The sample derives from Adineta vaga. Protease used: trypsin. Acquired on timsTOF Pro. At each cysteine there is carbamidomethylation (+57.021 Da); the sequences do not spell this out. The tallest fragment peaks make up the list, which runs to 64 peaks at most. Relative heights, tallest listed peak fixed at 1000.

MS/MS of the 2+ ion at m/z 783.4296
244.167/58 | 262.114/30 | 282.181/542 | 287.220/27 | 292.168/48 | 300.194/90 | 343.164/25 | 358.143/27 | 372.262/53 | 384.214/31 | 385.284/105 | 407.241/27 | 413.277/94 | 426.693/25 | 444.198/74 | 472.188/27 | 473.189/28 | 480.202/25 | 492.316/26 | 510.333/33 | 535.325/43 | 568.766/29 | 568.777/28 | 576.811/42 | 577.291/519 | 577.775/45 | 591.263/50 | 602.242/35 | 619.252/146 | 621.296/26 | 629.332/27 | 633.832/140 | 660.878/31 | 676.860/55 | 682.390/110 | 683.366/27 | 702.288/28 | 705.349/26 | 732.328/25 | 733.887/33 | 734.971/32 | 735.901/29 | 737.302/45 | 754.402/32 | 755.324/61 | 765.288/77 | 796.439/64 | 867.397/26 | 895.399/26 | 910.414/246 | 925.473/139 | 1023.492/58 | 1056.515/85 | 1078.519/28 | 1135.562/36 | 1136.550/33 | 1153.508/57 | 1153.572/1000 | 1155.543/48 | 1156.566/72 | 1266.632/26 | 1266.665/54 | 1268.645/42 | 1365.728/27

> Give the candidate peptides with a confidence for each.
{"VTVIPMENFYKPK": "firm, 99%"}

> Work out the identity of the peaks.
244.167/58 y2 | 262.114/30 n/a | 282.181/542 b3-H2O | 287.220/27 n/a | 292.168/48 int YK | 300.194/90 b3 | 343.164/25 n/a | 358.143/27 int PME | 372.262/53 y3 | 384.214/31 n/a | 385.284/105 a4 | 407.241/27 n/a | 413.277/94 b4 | 426.693/25 n/a | 444.198/74 n/a | 472.188/27 int PMEN | 473.189/28 n/a | 480.202/25 n/a | 492.316/26 b5-H2O | 510.333/33 b5 | 535.325/43 y4 | 568.766/29 n/a | 568.777/28 y9-NH3²⁺ | 576.811/42 n/a | 577.291/519 y9²⁺ | 577.775/45 n/a | 591.263/50 n/a | 602.242/35 n/a | 619.252/146 int PMENF | 621.296/26 n/a | 629.332/27 n/a | 633.832/140 y10²⁺ | 660.878/31 n/a | 676.860/55 n/a | 682.390/110 y5 | 683.366/27 y11²⁺ | 702.288/28 n/a | 705.349/26 n/a | 732.328/25 n/a | 733.887/33 y12²⁺ | 734.971/32 n/a | 735.901/29 n/a | 737.302/45 n/a | 754.402/32 n/a | 755.324/61 n/a | 765.288/77 n/a | 796.439/64 y6 | 867.397/26 n/a | 895.399/26 n/a | 910.414/246 n/a | 925.473/139 y7 | 1023.492/58 n/a | 1056.515/85 y8 | 1078.519/28 n/a | 1135.562/36 y9-H2O | 1136.550/33 y9-NH3 | 1153.508/57 n/a | 1153.572/1000 y9 | 1155.543/48 n/a | 1156.566/72 n/a | 1266.632/26 n/a | 1266.665/54 y10 | 1268.645/42 n/a | 1365.728/27 y11

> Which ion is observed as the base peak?
At m/z 1153.572 the ion is y9, which denotes the last 9 residues (PMENFYKPK), charge 1+.